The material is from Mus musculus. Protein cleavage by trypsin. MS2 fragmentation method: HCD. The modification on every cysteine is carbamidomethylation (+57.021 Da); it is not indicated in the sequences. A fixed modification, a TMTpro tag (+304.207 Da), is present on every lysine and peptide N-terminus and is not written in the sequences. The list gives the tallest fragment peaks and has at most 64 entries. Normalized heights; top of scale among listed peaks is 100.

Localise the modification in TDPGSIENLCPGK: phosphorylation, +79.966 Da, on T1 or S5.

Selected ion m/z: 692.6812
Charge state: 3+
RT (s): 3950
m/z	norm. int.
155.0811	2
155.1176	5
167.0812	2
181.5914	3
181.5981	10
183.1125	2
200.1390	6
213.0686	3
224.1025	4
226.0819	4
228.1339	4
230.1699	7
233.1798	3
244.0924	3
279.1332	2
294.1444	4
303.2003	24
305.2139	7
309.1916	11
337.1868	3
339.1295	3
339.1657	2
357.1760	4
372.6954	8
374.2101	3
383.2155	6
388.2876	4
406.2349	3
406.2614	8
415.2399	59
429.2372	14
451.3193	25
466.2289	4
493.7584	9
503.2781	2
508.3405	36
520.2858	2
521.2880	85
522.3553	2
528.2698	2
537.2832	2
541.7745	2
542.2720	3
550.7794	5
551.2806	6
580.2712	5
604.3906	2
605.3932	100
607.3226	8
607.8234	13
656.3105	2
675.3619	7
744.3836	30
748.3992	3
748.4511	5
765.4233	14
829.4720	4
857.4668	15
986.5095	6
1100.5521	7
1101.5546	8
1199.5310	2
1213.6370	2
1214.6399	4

Looking at b1+ at 406.2614, b2+ at 521.2880 and b4+ at 675.3619, the match is with S5, not with T1. The site turns out to be S5: TDPGS[+79.9663]IENLCPGK.

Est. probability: 0.99
Peak annotations:
y3+ 605.3932
b2+ 521.2880
y2+ 508.3405
b5-H3PO4+ 744.3836
y1+ 451.3193
y3++ 303.2003
b6-H3PO4+ 857.4668
y4+ 765.4233
b1+ 406.2614
b8-H3PO4+ iso1 1101.5546
tag ion 305.2139
b8-H3PO4+ 1100.5521
b4+ 675.3619
b7-H3PO4+ 986.5095
NL-CO internal 200.1390
y4++ 383.2155
EN-H2O internal 226.0819
IEN internal 357.1760
NL internal 228.1339
EN internal 244.0924
y4-NH3+ 748.3992
b2-H2O+ 503.2781
b9-H3PO4+ 1213.6370
IEN-H2O internal 339.1657
PG internal 155.0811